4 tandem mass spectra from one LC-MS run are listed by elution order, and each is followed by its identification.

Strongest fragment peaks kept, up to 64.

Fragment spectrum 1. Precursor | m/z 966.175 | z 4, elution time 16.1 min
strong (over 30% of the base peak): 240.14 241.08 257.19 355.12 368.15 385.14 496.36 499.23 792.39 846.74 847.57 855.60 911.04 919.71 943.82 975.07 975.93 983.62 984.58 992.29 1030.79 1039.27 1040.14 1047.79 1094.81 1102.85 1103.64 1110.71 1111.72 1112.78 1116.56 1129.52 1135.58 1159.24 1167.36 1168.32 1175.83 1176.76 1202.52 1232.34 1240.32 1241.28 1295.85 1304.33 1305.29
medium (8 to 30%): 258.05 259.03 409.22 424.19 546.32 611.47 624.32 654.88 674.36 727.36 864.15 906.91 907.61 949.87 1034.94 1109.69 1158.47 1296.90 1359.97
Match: EENSGPEQQQQQEQQQQQQQQQEQHEQHSFR, 90%
Taxon: Mus musculus
Peak assignments:
y3: 409.22
y4: 546.32
y5: 674.36
y11^2: 727.36
y15^2: 983.62
y16^2: 1047.79
y17^2: 1111.72
y18^2: 1175.83
y19^2: 1240.32
y20^2: 1304.33

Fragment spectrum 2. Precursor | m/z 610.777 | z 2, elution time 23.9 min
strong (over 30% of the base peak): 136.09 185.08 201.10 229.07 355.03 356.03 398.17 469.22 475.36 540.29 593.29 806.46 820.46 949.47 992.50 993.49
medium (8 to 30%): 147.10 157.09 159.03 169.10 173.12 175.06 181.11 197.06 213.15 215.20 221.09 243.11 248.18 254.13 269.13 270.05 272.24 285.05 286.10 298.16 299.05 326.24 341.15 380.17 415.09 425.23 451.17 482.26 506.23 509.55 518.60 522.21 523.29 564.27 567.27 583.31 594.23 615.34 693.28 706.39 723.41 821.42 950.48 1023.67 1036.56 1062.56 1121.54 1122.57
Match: VEGELEEMER, 95%
Taxon: Mus musculus
Peak assignments:
y1-18: 157.09
y1: 175.06
a2: 201.10
b2: 229.07
b4: 415.09
y4: 564.27
y5: 693.28
y6: 806.46
y8: 992.50
y8+i: 993.49
y9: 1121.54
y9+i: 1122.57

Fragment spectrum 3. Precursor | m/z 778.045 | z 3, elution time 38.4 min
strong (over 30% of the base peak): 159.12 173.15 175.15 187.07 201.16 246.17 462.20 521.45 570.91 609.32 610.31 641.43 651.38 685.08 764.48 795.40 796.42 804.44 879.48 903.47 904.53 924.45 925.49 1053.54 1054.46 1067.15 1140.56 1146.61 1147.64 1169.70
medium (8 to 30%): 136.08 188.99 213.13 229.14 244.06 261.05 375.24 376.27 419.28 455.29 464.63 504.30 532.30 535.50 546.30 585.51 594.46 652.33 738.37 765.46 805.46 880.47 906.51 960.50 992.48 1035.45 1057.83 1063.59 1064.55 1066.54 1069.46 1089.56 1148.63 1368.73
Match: SIPDGTEHGDFLALDLGGTNFR, 99%
Taxon: Mus musculus
Peak assignments:
a2: 173.15
y1: 175.15
b2: 201.16
y3-17 or b8^2: 419.28
y10^2: 532.30
y5: 594.46
y6: 651.38
y6+i: 652.33
y7: 764.48
y7+i: 765.46
y8: 879.48
y8+i: 880.47
y18^2: 960.50
y9: 992.48
y10: 1063.59
y10+i: 1064.55
y20^2: 1066.54

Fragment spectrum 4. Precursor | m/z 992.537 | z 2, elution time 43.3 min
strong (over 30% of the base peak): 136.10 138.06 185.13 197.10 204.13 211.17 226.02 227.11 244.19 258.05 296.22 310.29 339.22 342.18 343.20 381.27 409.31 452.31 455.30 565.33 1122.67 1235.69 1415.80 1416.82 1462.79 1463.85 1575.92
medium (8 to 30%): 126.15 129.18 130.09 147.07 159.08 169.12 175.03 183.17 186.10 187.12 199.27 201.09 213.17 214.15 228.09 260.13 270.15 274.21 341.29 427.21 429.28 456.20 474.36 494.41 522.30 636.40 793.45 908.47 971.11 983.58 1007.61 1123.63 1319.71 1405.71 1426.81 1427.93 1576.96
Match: LPVVIGGLLDVDCSEDVIK, 99%
Peak assignments:
y1-18: 129.18
y1-17: 130.09
y1: 147.07
a2: 183.17
b2: 211.17
y2: 260.13
b3: 310.29
y3-18: 341.29
b4: 409.31
y4: 474.36
a5: 494.41
b5: 522.30
b7: 636.40
y7: 793.45
y8: 908.47
precursor-18^2: 983.58
y9: 1007.61
y10: 1122.67
y10+i: 1123.63
y11: 1235.69
y13: 1405.71
y14: 1462.79
y14+i: 1463.85
y15: 1575.92
y15+i: 1576.96

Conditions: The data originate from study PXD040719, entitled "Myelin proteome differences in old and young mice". In terms of species, the sample is from Mus musculus. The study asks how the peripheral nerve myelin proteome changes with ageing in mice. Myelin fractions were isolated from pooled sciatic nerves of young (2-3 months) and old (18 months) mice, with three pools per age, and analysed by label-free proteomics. Recorded for this sample: strain: C57BL/6J; material: sciatic nerve myelin fraction (pooled nerves); extract: myelin isolated by sucrose gradient ultracentrifugation. Protease: trypsin. Note that the data were acquired on Orbitrap Fusion Lumos with HCD fragmentation. Fragment masses are of low resolution, good to about 0.5 m/z.